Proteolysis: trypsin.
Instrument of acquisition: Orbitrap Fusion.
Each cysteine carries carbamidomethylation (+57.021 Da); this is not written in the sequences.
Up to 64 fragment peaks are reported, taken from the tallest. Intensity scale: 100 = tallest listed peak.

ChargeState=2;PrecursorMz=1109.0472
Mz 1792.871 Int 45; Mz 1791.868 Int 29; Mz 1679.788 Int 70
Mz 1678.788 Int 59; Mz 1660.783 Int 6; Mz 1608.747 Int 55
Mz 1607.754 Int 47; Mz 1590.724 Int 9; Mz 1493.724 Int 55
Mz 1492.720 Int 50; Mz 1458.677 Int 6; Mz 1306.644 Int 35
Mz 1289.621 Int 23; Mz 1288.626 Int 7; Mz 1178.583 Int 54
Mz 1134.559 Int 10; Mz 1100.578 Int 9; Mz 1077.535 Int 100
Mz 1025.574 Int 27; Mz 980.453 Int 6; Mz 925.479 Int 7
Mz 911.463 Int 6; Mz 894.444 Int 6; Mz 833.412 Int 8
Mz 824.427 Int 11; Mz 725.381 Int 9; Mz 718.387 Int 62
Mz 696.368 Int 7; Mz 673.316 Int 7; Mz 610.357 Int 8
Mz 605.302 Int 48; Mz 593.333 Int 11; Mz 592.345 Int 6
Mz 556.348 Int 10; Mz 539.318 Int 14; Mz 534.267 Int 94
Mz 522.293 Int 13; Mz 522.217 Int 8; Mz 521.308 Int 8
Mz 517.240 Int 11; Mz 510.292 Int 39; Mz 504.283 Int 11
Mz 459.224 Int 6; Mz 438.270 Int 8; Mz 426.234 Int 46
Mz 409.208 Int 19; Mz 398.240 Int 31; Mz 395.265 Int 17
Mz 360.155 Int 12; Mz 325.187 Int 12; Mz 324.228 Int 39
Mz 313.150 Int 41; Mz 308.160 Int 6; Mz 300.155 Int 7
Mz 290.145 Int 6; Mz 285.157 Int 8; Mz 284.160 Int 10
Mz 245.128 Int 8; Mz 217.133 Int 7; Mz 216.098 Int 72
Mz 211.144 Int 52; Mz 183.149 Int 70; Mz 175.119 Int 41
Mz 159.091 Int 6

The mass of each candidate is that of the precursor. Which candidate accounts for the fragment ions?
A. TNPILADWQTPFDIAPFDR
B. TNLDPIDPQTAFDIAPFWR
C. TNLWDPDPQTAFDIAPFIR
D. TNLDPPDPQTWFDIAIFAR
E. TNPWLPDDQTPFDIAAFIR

A, which is TNPILADWQTPFDIAPFDR. Matched b and y ion counts: 20 for A, 2 for B, 2 for C, 2 for D and 3 for E.

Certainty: 99%
Peaks accounted for:
159.091	W immonium
175.119	y1
183.149	int(PI-CO)
211.144	int(PI)
216.098	b2
217.133	int(PF-CO)
245.128	int(PF)
285.157	a3
290.145	y2
300.155	int(LAD)
313.150	b3
324.228	int(PIL)
325.187	int(NPI)
360.155	int(PFD)
395.265	int(PILA)
398.240	a4
409.208	b4-NH3
426.234	b4
438.270	int(NPIL)
510.292	int(PILAD)
517.240	y4-NH3
521.308	b5-H2O
522.293	b5-NH3
534.267	y4
539.318	b5
592.345	b6-H2O
593.333	b6-NH3
605.302	y5
610.357	b6
696.368	int(PILADW)
718.387	y6
725.381	b7
833.412	y7
911.463	b8
1077.535	y9
1178.583	y10
1288.626	y11-H2O
1289.621	y11-NH3
1306.644	y11
1492.720	y12
1493.724	y12 13C
1590.724	y13-NH3
1607.754	y13
1608.747	y13 13C
1660.783	y14-H2O
1678.788	y14
1679.788	y14 13C
1791.868	y15
1792.871	y15 13C